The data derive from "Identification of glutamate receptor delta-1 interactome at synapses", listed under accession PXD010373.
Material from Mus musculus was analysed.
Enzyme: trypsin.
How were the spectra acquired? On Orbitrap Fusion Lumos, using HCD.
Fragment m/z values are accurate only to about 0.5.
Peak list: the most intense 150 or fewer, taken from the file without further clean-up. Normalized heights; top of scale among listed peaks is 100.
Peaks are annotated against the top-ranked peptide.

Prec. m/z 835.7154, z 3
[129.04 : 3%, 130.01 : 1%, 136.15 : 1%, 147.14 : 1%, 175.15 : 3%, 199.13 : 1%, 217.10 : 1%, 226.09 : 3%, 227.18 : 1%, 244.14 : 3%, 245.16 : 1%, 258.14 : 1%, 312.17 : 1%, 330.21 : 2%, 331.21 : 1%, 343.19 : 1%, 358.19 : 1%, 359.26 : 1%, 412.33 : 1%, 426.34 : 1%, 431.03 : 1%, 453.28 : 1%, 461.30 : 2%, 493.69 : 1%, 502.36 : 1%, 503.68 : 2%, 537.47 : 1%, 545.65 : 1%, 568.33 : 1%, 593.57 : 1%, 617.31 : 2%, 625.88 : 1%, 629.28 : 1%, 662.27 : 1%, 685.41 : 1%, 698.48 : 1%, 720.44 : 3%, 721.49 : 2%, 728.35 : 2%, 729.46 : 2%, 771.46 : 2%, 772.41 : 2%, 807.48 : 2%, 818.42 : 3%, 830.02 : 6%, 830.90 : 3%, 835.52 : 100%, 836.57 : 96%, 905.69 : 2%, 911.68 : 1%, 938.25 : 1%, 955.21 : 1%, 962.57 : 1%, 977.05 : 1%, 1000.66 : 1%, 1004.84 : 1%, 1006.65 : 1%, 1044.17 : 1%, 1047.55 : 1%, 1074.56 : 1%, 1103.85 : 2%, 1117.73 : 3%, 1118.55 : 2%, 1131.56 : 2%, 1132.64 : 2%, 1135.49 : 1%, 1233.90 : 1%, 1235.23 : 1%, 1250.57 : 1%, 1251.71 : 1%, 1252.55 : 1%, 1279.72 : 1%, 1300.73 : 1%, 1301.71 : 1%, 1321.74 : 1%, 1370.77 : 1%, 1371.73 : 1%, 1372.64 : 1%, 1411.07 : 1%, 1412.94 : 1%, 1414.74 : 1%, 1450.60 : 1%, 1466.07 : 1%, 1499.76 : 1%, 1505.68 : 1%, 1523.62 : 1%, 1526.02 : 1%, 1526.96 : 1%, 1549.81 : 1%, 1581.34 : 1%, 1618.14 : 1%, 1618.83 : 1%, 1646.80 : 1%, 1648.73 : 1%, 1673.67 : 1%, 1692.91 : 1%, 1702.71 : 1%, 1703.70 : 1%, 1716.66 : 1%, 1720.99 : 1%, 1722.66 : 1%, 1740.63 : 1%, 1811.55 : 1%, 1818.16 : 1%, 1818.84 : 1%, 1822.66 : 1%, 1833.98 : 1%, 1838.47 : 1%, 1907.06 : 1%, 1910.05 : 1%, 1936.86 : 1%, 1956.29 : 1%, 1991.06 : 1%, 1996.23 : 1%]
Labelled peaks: 136.15 imm Y | 147.14 y1 | 226.09 y2-H2O | 244.14 y2 | 358.19 y6²⁺ | 426.34 b7²⁺ | 502.36 b4 | 503.68 y9²⁺ | 568.33 y10²⁺ | 617.31 b5 | 625.88 y11²⁺ | 830.02 prec-H2O³⁺ | 938.25 b8 | 1006.65 y9 | 1044.17 y19-H2O²⁺ | 1131.56 b20²⁺ | 1135.49 y10 | 1250.57 y11 | 1251.71 y11+i | 1370.77 b12 | 1371.73 b12+i | 1499.76 b13 | 1549.81 y14-H2O | 1646.80 b14
Sequence: RFPTDYASTSEDEFGSNRNSPK (prob. 99%)
Elemental formula: C106H157N31O40
Theoretical neutral mass: 2504.1204 Da
Matched intensity: 11%
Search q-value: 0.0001
Residues whose order the peaks leave open: R1-T4, Y6-A7, T9-E11, G15-S16, N17-S20